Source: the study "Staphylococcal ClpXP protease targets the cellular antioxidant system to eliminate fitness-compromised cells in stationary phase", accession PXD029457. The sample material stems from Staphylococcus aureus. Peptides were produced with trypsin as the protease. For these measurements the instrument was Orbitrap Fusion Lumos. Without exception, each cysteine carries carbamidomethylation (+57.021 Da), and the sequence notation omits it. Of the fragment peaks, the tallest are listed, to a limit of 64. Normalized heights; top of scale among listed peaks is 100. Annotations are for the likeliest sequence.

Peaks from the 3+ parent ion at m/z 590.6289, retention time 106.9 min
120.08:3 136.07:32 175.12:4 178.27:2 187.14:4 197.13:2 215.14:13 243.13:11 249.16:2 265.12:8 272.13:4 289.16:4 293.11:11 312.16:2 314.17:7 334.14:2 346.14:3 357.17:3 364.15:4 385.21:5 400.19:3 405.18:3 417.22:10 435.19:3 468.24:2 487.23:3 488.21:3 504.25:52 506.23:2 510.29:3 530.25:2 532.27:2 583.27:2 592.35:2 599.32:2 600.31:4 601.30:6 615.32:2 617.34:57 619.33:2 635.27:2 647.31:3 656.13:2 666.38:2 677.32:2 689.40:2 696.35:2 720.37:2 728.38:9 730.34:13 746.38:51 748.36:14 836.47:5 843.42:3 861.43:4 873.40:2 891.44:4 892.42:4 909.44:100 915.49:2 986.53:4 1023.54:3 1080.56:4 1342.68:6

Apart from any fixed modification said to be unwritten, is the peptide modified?
The answer is no.

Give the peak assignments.
120.08 (imm(F)), 136.07 (imm(Y)), 175.12 (y1), 215.14 (a2), 243.13 (b2), 265.12 (internal YE-CO), 272.13 (y2-NH3), 289.16 (y2), 293.11 (internal YE), 314.17 (b3), 334.14 (internal AFD), 346.14 (internal FDT-H2O), 364.15 (internal FDT), 385.21 (b4), 400.19 (y3-NH3), 405.18 (internal AAFD), 417.22 (y3), 435.19 (internal AFDT), 487.23 (y4-NH3), 504.25 (y4), 532.27 (b5), 599.32 (y5-H2O), 600.31 (y5-NH3), 617.34 (y5), 647.31 (b6), 728.38 (y6-H2O), 730.34 (b7-H2O), 746.38 (y6), 748.36 (b7), 843.42 (b8-H2O), 861.43 (b8), 891.44 (y7-H2O), 892.42 (y7-NH3), 909.44 (y7)

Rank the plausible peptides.
LEAAFDTIYELSQNR [99%]

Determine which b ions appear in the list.
b2, b3, b4, b5, b6, b7 and b8.

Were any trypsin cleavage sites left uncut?
Zero missed sites.

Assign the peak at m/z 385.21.
m/z 385.21 is labelled b4, which refers to the first 4 residues (LEAA), charge 1+.